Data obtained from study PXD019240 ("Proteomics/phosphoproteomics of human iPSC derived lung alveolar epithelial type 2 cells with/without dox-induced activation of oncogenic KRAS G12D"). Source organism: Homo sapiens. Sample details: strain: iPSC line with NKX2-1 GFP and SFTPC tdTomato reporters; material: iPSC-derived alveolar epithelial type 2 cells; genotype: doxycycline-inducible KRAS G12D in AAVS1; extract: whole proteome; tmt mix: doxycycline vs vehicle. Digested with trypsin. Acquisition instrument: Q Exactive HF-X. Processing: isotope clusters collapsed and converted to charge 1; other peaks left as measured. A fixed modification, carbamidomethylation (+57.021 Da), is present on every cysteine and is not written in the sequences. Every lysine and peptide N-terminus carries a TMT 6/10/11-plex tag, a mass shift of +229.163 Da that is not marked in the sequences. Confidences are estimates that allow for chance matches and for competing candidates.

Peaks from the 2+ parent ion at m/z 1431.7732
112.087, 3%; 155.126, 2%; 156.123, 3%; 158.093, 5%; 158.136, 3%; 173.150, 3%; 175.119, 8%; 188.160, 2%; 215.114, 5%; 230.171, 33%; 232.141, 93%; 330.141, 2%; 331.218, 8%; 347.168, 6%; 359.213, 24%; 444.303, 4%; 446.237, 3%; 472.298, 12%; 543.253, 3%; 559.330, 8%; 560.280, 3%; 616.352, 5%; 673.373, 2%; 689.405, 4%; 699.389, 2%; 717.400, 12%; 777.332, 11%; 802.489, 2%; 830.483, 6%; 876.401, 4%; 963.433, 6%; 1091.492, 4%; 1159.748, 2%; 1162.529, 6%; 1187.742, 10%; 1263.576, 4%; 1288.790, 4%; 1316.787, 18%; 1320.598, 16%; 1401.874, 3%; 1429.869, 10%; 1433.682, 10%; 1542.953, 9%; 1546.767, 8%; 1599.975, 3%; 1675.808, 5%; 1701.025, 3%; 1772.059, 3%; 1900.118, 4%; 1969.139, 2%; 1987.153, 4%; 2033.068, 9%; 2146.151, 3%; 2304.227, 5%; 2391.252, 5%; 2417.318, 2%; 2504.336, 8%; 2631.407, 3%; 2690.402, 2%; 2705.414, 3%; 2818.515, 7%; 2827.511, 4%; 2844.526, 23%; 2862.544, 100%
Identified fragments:
175.119: y(1)+ +R
232.141: y(2)+ +G
347.168: y(3)+ +D
446.237: y(4)+ +V
560.280: y(5)+ +N
777.332: y(7)+ +GC
876.401: y(8)+ +V
963.433: y(9)+ +S
1091.492: y(10)+ +Q
1162.529: y(11)+ +A
1263.576: y(12)+ +T
1320.598: y(13)+ +G
1433.682: y(14)+ +L
1546.767: y(15)+ +I
1675.808: y(16)+ +E
2033.068: y(17)+ +K
2146.151: y(18)+ +I
2304.227: y(20)+ +GT
2391.252: y(21)+ +S
2504.336: y(22)+ +L
359.213: b(1)+ +E
472.298: b(2)+ +L
559.330: b(3)+ +S
616.352: b(4)+ +G
717.400: b(5)+ +T
830.483: b(6)+ +I
1187.742: b(7)+ +K
1316.787: b(8)+ +E
1429.869: b(9)+ +I
1542.953: b(10)+ +L
1599.975: b(11)+ +G
1701.025: b(12)+ +T
1772.059: b(13)+ +A
1900.118: b(14)+ +Q
1987.153: b(15)+ +S
2417.318: b(19)+
2631.407: b(21)+ +VD
158.093: y(1)-NH3+
215.114: y(2)-NH3+
330.141: y(3)-NH3+
543.253: y(5)-NH3+
699.389: b(5)-H2O+
1969.139: b(15)-H2O+
331.218: a(1)+
444.303: a(2)+
689.405: a(5)+
802.489: a(6)+
1159.748: a(7)+
1288.790: a(8)+
1401.874: a(9)+
2862.544: precursor+
112.087: imm. R-NH3
230.171: tag ion
Candidates: {"ELSGTIKEILGTAQSVGCNVDGR": "99%"}
PTMs: only the fixed ones; Formula: C115[13C]8H210N32[15N]2O41S; Theoretical neutral mass: 2861.5323 Da; Share of listed intensity explained: 91%; Backbone bonds with an ion: 21 of 22; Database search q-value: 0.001; Protein: Large ribosomal subunit protein uL11 (RPL12, P30050); Residues: 124-146; Neutral mass: 2861.532 Da; Residues whose order the peaks leave open: G17-C18